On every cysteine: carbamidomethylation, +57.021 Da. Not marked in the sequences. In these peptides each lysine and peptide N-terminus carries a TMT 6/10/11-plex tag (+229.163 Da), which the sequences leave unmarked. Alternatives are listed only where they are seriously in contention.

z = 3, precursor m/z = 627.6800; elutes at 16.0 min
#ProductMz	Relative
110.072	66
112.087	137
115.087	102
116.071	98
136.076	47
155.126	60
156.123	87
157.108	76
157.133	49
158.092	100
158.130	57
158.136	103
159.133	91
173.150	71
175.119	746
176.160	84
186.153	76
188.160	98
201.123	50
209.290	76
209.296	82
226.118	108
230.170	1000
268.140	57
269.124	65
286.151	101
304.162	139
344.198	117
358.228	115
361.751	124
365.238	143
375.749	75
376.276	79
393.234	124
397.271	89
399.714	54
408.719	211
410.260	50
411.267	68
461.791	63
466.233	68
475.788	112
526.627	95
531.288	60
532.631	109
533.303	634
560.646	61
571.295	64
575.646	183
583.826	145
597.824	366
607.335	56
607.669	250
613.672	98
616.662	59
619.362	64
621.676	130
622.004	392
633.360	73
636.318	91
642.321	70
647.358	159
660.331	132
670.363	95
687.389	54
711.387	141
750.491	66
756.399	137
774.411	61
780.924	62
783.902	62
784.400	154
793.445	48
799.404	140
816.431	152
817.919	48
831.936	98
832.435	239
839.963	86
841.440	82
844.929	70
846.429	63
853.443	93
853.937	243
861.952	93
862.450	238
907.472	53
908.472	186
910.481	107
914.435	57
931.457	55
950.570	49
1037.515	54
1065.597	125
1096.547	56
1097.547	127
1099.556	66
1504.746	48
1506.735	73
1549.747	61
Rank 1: YKAEDEVQRER
Confidence: 99%
Modified residues: only the fixed ones; Molecular formula: C75[13C]8H135N21[15N]2O26; Theoretical neutral mass: 1880.0158 Da; Share of listed intensity explained: 49%; Protein match: Heat shock 70 kDa protein 1A (HSPA1A, P0DMV8); Organism: Homo sapiens; Order not shown by the fragments: none
Marked peaks:
230.170 → tag ion
175.119 → y1+
533.303 → b5++
622.004 → precursor-NH3+++
597.824 → b6++
408.719 → y6++
647.358 → b7++
816.431 → y6+
365.238 → a1+
711.387 → b8++
799.404 → y6-NH3+
304.162 → y2+
112.087 → R-NH3 immonium
621.676 → precursor-H2O+++
1065.597 → b5+
393.234 → b1+
344.198 → y5++
475.788 → b4++
286.151 → y2-H2O+
158.092 → y1-NH3+
670.363 → y5-NH3+
157.108 → y1-H2O+
375.749 → b2++
466.233 → y7++
411.267 → b3++
750.491 → b2+
571.295 → y4-NH3+
780.924 → b9-NH3++
914.435 → y7-NH3+
931.457 → y7+
399.714 → y6-H2O++
687.389 → y5+
950.570 → b4+
136.076 → Y immonium

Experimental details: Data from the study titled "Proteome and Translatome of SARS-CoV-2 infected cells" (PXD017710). Organism of origin: Homo sapiens. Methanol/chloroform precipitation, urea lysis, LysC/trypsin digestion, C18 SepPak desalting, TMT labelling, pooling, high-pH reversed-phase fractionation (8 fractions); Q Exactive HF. Sample details: run type: fraction series; material: cells; fraction: 2. The protease used was trypsin. Spectra from Q Exactive HF, fragmentation method HCD.